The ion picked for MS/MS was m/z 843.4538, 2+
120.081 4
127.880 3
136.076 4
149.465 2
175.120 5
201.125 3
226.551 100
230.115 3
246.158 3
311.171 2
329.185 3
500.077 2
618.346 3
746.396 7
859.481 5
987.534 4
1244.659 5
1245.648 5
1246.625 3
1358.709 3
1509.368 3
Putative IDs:
  VTQLEQQLQQMIAR (confidence 99%)
Modified residues: none; Calculated mass: 1684.8930 Da; Intensity explained: 23%; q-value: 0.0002; Precursor neutral mass: 1684.893 Da; Order not shown by the fragments: V1-T2, E5-Q6, Q10-I12
Labelled peaks: {"746.396": "y6", "1244.659": "y10", "175.120": "y1", "859.481": "y7", "987.534": "y8", "329.185": "b3", "201.125": "b2", "246.158": "y2", "618.346": "y5", "311.171": "b3-H2O"}

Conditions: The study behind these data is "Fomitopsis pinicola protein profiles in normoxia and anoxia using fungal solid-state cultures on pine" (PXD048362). Source organism: Fomitopsis pinicola. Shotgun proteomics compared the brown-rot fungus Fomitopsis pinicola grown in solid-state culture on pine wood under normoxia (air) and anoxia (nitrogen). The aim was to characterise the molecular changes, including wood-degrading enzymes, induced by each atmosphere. Enzyme: trypsin. What were the spectra measured on? Orbitrap Exploris 480.